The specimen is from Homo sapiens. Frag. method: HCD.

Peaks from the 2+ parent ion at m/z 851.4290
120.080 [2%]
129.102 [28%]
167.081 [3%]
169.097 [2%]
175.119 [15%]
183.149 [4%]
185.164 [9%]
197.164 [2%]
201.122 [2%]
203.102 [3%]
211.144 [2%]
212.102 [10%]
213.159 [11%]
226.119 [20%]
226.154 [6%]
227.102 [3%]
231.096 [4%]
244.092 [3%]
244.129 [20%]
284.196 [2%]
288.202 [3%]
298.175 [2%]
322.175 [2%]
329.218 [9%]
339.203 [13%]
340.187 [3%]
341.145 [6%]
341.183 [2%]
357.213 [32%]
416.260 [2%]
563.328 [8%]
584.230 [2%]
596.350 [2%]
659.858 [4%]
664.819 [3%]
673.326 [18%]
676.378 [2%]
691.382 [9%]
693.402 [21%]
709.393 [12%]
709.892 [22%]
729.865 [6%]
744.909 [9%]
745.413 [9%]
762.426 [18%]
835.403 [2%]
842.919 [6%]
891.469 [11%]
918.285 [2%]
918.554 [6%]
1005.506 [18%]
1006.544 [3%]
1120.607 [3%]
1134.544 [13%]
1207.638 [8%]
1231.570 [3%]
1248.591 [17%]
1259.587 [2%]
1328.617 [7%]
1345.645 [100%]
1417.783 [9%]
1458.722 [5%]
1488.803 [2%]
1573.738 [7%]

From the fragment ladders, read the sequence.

The precursor at m/z 851.4290, charge 2+, has a neutral mass of 1700.843 Da.

Reading the y ions from the C-terminus, with water plus a proton (19.018) as the start:
y1 175.119: +156.101 = R
y2 288.202: +113.083 = L/I
y3 416.260: +128.058 = Q
y4 563.328: +147.068 = F
y5 691.382: +128.054 = Q
y6 762.426: +71.044 = A
y7 891.469: +129.043 = E
y8 1005.506: +114.037 = N
y9 1134.544: +129.038 = E
y10 1248.591: +114.047 = N
y11 1345.645: +97.054 = P
y12 1458.722: +113.077 = L/I
y13 1573.738: +115.016 = D
Final y -> MH+: 128.11 = K

Start at 1.007 (a proton) and follow the b series from the N-terminus:
b2 244.129: +243.122 = possibly D + K, or R + S
b3 357.213: +113.084 = L/I

The peptide assignment is KDIPNENEAQFQIR, for which the calculated mass is 1700.848 Da. These steps cannot tell L from I.

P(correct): 99%
Fragment assignments: 175.119 is y1, 288.202 is y2, 416.260 is y3, 563.328 is y4, 691.382 is y5, 762.426 is y6, 891.469 is y7, 1005.506 is y8, 1134.544 is y9, 1248.591 is y10, 1345.645 is y11, 673.326 is y11^2, 1458.722 is y12, 729.865 is y12^2, 1573.738 is y13, 244.129 is b2, 357.213 is b3, 1231.570 is y10-NH3, 1328.617 is y11-NH3, 664.819 is y11-NH3^2, 226.119 is b2-H2O, 227.102 is b2-NH3, 339.203 is b3-H2O, 340.187 is b3-NH3, 329.218 is a3, 842.919 is parent-NH3^2, 183.149 is internal-IP-CO, 211.144 is internal-IP, 212.102 is internal-PN, 244.092 is internal-NE, 341.145 is internal-PNE, 584.230 is internal-PNENE, 120.080 is imm. F